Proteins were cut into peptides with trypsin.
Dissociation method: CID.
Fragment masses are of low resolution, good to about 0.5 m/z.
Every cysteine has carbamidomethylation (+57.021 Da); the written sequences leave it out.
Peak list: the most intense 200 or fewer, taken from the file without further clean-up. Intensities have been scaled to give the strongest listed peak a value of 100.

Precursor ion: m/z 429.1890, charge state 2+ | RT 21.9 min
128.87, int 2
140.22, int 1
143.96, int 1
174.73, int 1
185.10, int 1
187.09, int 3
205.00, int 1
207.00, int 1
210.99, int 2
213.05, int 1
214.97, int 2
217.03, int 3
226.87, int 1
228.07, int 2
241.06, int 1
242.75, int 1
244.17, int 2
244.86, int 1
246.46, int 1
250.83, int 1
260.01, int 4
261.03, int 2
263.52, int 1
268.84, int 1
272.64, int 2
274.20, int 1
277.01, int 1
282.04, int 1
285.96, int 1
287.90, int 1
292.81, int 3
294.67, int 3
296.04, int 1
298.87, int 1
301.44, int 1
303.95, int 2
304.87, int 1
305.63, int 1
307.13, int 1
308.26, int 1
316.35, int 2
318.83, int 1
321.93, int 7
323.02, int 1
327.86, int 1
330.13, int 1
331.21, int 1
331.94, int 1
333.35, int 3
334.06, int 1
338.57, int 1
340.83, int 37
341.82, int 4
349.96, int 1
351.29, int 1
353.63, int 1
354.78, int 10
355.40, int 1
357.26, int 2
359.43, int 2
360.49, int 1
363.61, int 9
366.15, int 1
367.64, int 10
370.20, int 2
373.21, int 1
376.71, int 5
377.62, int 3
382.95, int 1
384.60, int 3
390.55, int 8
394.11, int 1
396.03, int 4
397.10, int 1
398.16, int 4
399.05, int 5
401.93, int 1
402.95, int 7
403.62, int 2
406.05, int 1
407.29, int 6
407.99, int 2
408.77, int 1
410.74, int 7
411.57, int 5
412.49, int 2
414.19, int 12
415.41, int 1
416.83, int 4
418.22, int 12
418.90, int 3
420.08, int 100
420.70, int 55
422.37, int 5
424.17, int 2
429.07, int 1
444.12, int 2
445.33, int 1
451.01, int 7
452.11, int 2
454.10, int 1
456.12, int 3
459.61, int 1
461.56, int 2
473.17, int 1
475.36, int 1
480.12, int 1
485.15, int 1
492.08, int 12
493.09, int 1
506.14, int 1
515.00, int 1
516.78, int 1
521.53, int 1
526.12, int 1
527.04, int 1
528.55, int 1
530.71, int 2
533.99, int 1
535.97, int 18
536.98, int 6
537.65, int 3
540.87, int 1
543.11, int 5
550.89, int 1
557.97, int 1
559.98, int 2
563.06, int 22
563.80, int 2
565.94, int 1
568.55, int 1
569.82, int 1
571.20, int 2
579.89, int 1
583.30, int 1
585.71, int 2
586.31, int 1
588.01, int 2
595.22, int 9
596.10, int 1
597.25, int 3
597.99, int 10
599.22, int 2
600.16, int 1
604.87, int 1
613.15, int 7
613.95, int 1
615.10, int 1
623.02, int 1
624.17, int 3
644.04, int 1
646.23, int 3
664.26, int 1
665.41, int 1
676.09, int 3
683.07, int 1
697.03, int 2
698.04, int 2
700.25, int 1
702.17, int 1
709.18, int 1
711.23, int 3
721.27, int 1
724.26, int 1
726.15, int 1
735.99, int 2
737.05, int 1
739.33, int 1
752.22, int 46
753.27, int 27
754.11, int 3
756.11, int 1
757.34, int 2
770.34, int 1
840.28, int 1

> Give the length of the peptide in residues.
7 residues.

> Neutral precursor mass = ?
856.363 Da, calculated as (m/z − 1.00728) × 2.

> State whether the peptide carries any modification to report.
No.

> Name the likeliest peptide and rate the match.
KMFESES
Conf.: 85%

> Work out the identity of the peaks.
260.01: b2 | 303.95: y3-18 | 321.93: y3 | 420.08: precursor-18^2+ | 451.01: y4 | 452.11: y4 iso1 | 535.97: b4 | 536.98: b4 iso1 | 595.22: a5 | 597.99: y5 | 711.23: y6-18 | 752.22: b6 | 753.27: b6 iso1

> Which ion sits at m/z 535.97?
You are looking at b4 at m/z 535.97, which corresponds to the first 4 residues (KMFE), charge 1+.

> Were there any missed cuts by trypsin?
1 found, after K1.

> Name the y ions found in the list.
y3, y4 and y5.

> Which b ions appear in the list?
b2, b4 and b6.